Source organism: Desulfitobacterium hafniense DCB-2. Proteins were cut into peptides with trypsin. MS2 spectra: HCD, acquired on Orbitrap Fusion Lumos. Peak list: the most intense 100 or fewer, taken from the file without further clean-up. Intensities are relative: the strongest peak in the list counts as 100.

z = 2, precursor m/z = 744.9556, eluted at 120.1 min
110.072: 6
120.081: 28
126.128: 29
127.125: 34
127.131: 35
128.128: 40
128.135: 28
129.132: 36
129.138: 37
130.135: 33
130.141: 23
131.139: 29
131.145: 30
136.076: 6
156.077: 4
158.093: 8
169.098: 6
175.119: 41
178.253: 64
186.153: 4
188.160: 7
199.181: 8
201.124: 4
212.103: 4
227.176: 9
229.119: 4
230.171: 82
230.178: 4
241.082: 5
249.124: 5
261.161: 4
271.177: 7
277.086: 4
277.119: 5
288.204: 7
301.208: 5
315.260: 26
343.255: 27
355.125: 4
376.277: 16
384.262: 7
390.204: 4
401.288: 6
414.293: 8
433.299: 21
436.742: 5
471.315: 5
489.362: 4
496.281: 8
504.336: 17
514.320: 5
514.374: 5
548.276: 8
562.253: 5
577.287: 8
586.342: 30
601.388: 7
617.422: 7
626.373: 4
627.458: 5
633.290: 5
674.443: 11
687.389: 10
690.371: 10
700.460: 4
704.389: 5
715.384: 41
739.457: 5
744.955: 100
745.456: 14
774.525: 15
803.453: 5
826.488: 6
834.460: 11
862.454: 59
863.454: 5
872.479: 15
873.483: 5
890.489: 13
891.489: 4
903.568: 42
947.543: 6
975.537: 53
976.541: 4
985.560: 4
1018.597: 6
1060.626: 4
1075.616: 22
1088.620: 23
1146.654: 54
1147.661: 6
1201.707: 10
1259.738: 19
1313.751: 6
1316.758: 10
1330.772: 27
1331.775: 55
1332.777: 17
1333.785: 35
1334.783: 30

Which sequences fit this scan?
[+229.1629]-LAGDEFLILIR - 99%

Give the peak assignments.
744.955 precursor^2
230.171 tag ion
862.454 b6
1146.654 y10
975.537 b7
903.568 y7
715.384 b5
175.119 y1
128.128 tag reporter
129.138 tag reporter
129.132 tag reporter
127.131 tag reporter
127.125 tag reporter
130.135 tag reporter
131.145 tag reporter
586.342 b4
126.128 tag reporter
131.139 tag reporter
128.135 tag reporter
120.081 imm(F)
343.255 b1
315.260 a1
1088.620 b8
130.141 tag reporter
1075.616 y9
774.525 y6
745.456 precursor^2 isotope
834.460 a6
687.389 a5
1201.707 b9
227.176 internal-LI
414.293 b2
158.093 y1-NH3
199.181 internal-LI-CO
271.177 y2-NH3
384.262 y3-NH3
288.204 y2
1018.597 y8
1147.661 y10 isotope
401.288 y3
947.543 a7
277.119 internal-EF
249.124 internal-EF-CO
514.374 y4
863.454 b6 isotope
471.315 b3
627.458 y5
261.161 internal-FL
1060.626 a8
390.204 internal-EFL
976.541 b7 isotope

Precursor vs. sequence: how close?
Calculated m/z 744.9530 implies an error of +3.5 ppm.

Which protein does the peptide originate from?
Diguanylate cyclase/phosphodiesterase with PAS/PAC sensor(S) (Dhaf_2313, B8FTB0), residues 632 to 642.

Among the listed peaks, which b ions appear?
b1, b2, b3, b4, b5, b6, b7, b8 and b9.